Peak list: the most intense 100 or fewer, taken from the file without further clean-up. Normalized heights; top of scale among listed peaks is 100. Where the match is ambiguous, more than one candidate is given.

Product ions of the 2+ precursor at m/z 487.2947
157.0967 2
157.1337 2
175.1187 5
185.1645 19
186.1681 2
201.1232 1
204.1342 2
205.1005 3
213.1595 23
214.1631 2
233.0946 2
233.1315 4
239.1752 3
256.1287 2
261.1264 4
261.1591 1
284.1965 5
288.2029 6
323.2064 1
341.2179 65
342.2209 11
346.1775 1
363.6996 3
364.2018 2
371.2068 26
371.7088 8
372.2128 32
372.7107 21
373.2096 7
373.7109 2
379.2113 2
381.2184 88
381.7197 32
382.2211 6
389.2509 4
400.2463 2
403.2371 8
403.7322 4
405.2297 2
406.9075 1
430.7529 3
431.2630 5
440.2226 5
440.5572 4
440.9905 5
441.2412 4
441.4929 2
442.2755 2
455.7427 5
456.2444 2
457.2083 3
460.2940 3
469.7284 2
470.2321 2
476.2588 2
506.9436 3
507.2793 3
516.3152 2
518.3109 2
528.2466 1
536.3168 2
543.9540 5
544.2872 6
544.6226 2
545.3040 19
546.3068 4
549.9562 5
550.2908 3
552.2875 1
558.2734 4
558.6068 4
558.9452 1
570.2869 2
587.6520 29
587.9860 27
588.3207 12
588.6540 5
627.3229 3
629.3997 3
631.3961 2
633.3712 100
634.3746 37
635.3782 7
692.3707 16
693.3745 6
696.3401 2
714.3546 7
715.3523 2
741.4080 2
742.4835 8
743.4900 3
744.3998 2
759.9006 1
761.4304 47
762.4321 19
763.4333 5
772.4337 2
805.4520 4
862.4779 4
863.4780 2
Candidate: LVQPFTLR [0.99]
Mods: none
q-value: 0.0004
Order taken from the database: none
Peak labels: 175.1187 [y1], 288.2029 [y2], 389.2509 [y3], 536.3168 [y4], 633.3712 [y5], 761.4304 [y6], 381.2184 [y6(2+)], 430.7529 [y7(2+)], 213.1595 [b2], 341.2179 [b3], 518.3109 [y4-H2O], 744.3998 [y6-NH3], 372.2128 [y6-H2O(2+)], 323.2064 [b3-H2O], 185.1645 [a2], 346.1775 [int. PFT], 186.1681 [a2+i], 214.1631 [b2+i], 342.2209 [b3+i], 372.7107 [y6-H2O(2+)+i], 373.2096 [y6-H2O(2+)+2i], 373.7109 [y6-H2O(2+)+3i], 381.7197 [y6(2+)+i], 382.2211 [y6(2+)+2i], 634.3746 [y5+i], 635.3782 [y5+2i], 762.4321 [y6+i], 763.4333 [y6+2i]

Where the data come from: Chemoautotrophic acid mine drainage biofilms grown in laboratory bioreactors with (15NH4)2SO4 as nitrogen source; whole-cell protein extract digested and analysed by LC-MS/MS on an LTQ Orbitrap Velos with Orbitrap MS2. Recorded for this sample: organism: acid mine drainage microbial community; material: biofilm; time: time point 0; setting: laboratory bioreactor, 40 °C, aerobic. Digestion enzyme: trypsin. Instrument and fragmentation method: LTQ Orbitrap Velos, CID.